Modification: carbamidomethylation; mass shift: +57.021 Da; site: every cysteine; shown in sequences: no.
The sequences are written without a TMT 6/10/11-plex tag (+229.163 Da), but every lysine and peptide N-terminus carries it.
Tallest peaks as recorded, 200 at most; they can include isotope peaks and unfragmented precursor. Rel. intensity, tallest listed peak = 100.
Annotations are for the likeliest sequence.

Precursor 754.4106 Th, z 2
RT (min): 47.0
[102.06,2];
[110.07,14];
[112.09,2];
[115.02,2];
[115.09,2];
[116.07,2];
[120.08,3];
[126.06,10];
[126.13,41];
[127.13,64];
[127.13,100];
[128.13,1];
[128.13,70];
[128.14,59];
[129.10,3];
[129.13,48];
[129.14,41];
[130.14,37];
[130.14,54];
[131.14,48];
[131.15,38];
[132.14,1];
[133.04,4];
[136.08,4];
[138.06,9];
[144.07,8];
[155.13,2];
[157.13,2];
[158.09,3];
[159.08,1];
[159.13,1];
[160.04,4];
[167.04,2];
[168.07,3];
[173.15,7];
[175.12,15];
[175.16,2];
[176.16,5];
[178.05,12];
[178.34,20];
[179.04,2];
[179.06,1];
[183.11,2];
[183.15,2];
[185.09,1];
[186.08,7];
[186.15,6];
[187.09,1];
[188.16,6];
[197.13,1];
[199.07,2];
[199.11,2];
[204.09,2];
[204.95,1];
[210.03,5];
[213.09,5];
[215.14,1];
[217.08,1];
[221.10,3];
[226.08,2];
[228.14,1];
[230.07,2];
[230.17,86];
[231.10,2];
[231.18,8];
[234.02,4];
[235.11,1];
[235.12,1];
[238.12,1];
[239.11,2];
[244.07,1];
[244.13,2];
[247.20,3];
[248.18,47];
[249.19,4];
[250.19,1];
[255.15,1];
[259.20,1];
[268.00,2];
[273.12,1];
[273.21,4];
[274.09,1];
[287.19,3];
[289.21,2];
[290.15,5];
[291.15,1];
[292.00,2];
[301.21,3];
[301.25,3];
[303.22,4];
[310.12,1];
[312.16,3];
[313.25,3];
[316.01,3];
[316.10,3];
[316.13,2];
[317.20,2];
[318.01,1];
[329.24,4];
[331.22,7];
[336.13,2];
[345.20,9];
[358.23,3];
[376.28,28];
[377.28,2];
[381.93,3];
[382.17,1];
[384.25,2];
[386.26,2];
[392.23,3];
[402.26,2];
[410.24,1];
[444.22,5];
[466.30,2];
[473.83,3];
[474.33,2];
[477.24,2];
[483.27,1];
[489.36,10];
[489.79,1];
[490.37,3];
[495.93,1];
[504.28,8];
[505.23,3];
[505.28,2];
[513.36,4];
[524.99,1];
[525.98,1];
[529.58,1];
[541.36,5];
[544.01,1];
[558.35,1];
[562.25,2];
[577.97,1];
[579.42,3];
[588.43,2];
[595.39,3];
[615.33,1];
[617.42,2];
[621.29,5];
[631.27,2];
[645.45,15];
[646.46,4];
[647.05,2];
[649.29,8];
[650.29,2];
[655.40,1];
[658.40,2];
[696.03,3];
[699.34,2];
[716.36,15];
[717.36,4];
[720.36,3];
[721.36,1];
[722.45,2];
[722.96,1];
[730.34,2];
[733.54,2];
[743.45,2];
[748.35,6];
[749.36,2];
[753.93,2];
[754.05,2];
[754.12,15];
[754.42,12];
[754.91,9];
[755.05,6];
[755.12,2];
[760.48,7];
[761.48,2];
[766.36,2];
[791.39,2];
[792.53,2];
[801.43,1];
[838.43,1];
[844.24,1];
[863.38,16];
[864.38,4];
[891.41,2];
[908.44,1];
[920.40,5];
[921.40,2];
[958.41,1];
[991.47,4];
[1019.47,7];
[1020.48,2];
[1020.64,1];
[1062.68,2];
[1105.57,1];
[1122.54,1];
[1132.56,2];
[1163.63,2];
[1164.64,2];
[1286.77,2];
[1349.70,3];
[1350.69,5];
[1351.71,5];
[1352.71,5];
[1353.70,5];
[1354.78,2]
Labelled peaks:
376.28 → y1
489.36 → y2
588.43 → y3
645.45 → y4
760.48 → y5
1163.63 → y9
345.20 → b1
505.23 → b2
562.25 → b3
649.29 → b4
748.35 → b5
863.38 → b6
920.40 → b7
1019.47 → b8
1132.56 → b9
743.45 → y5-NH3
631.27 → b4-H2O
730.34 → b5-H2O
317.20 → a1
477.24 → a2
621.29 → a4
720.36 → a5
991.47 → a8
754.42 → parent^2
244.13 → internal GSV
133.04 → Imm-C(cam)
230.17 → tag ion
126.13 → reporter
127.13 → reporter
127.13 → reporter
128.13 → reporter
128.13 → reporter
128.14 → reporter
129.13 → reporter
129.14 → reporter
130.14 → reporter
130.14 → reporter
131.14 → reporter
131.15 → reporter
132.14 → reporter+i
231.18 → tag ion+i
377.28 → y1+i
490.37 → y2+i
646.46 → y4+i
650.29 → b4+i
721.36 → a5+i
749.36 → b5+i
754.91 → parent^2+i
761.48 → y5+i
864.38 → b6+i
921.40 → b7+i
1020.48 → b8+i
1164.64 → y9+i
Candidate sequences:
#1 DCGSVDGVIK (0.99)
Modified residues: only the fixed ones
Elemental formula: C58[13C]8H112N14[15N]2O21S
Mass error: -3.4 ppm
Taxon: Homo sapiens
Residues whose order the peaks leave open: none

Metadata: The study's record names Homo sapiens and Rattus norvegicus. The digestion used trypsin. Setup: Orbitrap Fusion Lumos, HCD.